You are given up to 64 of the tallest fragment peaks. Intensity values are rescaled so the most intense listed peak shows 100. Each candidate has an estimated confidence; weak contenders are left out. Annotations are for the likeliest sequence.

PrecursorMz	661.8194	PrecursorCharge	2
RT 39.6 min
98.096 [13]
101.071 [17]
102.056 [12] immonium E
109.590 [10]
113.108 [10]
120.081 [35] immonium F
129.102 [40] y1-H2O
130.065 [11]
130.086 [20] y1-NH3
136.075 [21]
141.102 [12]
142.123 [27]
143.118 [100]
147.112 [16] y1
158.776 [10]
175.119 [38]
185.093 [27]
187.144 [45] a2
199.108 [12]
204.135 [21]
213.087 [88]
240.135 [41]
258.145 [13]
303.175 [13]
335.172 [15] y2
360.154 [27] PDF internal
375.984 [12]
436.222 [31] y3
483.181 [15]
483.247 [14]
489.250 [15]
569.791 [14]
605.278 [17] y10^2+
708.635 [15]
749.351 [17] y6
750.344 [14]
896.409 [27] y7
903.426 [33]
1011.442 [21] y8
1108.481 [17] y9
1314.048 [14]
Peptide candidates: {"ITPDFSPETM(+57.02)K": 0.75, "other": 0.25}
Precursor neutral mass: 1321.624 Da

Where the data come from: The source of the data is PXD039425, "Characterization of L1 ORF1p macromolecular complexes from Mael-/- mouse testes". Sampled organism(s): Mus musculus. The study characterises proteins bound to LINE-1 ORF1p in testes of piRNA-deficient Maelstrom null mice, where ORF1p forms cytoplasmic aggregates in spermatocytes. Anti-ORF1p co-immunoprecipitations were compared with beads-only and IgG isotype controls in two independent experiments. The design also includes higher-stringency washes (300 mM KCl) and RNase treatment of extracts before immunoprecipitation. Experimental condition: strain: C57BL/6; material: testis extract; genotype: Mael knockout; time: 3 months of age; treatment: anti-ORF1p immunoprecipitation; extract: 300 mM KCl wash; rnase treatment: none. Protease: trypsin. The spectra come from Q Exactive, and fragmentation was by HCD.